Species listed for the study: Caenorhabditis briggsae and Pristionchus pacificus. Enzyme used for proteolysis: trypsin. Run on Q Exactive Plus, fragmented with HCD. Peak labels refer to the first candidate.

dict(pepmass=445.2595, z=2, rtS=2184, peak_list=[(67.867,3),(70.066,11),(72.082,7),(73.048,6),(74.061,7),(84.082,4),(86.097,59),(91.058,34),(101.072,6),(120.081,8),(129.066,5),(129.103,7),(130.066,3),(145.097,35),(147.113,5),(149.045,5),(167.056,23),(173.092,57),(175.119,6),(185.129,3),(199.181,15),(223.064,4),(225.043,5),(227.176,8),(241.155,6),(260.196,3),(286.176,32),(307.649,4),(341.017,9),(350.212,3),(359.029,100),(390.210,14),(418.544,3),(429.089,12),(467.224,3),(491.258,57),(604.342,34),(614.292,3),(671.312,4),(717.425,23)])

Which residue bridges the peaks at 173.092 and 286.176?
Delta = 113.084; match: leucine or isoleucine (L/I) (residue mass 113.084).

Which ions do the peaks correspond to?
175.119 y1, 390.210 y4, 491.258 y5, 604.342 y6, 717.425 y7, 173.092 b2, 286.176 b3, 350.212 y7-H2O++, 74.061 a1, 145.097 a2, 101.072 int GA-CO, 129.066 int GA, 185.129 int AL, 199.181 int LI-CO, 227.176 int LI, 86.097 imm L/I

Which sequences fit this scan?
TALITGASR - near certain, 99%

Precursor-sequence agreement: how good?
The calculated value is m/z 445.2587, and the resulting error is +1.8 ppm.